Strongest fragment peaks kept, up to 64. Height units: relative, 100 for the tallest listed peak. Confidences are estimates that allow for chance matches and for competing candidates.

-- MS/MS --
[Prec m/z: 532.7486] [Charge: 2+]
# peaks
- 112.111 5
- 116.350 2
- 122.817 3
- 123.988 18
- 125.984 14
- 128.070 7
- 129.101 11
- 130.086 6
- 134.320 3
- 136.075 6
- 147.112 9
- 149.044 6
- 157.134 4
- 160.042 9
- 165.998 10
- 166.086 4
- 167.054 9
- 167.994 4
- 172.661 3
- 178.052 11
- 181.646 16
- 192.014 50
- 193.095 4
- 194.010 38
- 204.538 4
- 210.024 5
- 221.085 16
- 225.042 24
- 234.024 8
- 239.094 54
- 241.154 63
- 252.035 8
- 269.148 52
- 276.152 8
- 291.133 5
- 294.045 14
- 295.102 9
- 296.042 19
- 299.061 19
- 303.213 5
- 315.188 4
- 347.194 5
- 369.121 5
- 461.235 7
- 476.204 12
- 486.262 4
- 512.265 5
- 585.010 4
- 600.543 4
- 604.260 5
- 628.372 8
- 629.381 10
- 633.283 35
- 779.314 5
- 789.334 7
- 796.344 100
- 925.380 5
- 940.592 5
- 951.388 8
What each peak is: 147.112 = y1 +K | 276.152 = y2 +E | 347.194 = y3 +A | 461.235 = y4 +N | 633.283 = y6 +GD | 796.344 = y7 +Y | 925.380 = y8 +E | 269.148 = b2 +[+26.0157]-LE | 604.260 = b5 +YGD | 789.334 = b7 +NA | 129.101 = y1-H2O | 130.086 = y1-NH3 | 779.314 = y7-NH3 | 112.111 = a1 | 241.154 = a2 | 136.075 = imm Y
Hits: {"[+26.0157]-LEYGDNAEK": "likely"}
Neutral mass: 1063.483 Da

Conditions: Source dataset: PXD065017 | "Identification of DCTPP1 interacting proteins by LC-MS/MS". Organism: Homo sapiens. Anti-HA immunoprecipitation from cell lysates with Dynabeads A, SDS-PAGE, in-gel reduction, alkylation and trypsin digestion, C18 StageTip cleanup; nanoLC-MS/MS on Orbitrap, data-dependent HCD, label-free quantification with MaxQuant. Experimental condition: strain: HTR-8/SVneo; material: cell lysate; treatment: anti-HA immunoprecipitation; extract: anti-HA immunoprecipitate, in-gel tryptic digest. Digest: trypsin. Instrument | Orbitrap Eclipse. The peak lists were processed by MaxQuant, which moves fragments of known charge to their 1+ m/z.